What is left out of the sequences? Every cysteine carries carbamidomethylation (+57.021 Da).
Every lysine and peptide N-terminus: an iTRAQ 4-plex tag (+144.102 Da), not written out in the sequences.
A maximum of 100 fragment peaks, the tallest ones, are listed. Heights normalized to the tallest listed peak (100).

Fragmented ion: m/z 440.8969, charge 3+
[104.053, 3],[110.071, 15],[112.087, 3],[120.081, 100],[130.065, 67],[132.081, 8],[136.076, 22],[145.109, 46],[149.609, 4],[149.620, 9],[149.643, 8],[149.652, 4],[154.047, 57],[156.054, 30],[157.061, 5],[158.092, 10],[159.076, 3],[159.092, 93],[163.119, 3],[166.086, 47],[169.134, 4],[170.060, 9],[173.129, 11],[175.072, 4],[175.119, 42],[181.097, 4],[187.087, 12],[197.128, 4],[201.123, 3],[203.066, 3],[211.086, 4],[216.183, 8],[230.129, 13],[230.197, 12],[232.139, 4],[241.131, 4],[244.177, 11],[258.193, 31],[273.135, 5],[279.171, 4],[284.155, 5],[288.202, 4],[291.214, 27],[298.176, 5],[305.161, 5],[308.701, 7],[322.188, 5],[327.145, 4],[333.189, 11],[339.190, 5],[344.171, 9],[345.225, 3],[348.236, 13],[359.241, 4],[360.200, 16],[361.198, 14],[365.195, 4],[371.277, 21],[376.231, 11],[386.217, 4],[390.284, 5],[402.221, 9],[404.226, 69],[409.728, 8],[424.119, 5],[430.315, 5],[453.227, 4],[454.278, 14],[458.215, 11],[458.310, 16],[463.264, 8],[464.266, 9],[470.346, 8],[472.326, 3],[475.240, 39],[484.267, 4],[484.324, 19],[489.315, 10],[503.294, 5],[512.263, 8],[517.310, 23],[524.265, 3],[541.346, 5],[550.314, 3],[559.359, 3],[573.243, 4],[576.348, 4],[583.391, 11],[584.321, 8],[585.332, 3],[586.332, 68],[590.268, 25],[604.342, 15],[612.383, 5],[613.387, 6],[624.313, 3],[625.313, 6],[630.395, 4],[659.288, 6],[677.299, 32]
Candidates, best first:
- LLSWSDNWR	99%
Modified residues: only the fixed ones
Elemental formula: C58[13C]3H89N16[15N]O16
Error: -4.2 ppm
Intensity explained: 30%
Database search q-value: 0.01
Source protein: 5'(3')-deoxyribonucleotidase, cytosolic type (Nt5c, Q9JM14)
Precursor neutral mass: 1319.669 Da
Residues whose order the peaks leave open: none
Interpreted peaks:
- 159.092: imm(W)
- 145.109: intact tag
- 175.119: y1
- 475.240: y3
- 677.299: y5
- 258.193: b1
- 590.268: y4
- 371.277: b2
- 458.310: b3
- 361.198: y2
- 230.197: a1
- 458.215: y3-NH3
- 158.092: y1-NH3
- 344.171: y2-NH3
- 659.288: y5-H2O
- 430.315: a3
- 573.243: y4-NH3
- 112.087: imm(R-NH3)

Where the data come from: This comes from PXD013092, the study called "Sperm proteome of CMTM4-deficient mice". The specimen is from Mus musculus. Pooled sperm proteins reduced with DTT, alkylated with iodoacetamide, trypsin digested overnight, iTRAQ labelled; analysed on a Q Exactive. Experimental condition: material: sperm; itraq mix: Cmtm4 knockout and wild type. Enzymatic digestion was performed using trypsin. Instrument: Q Exactive.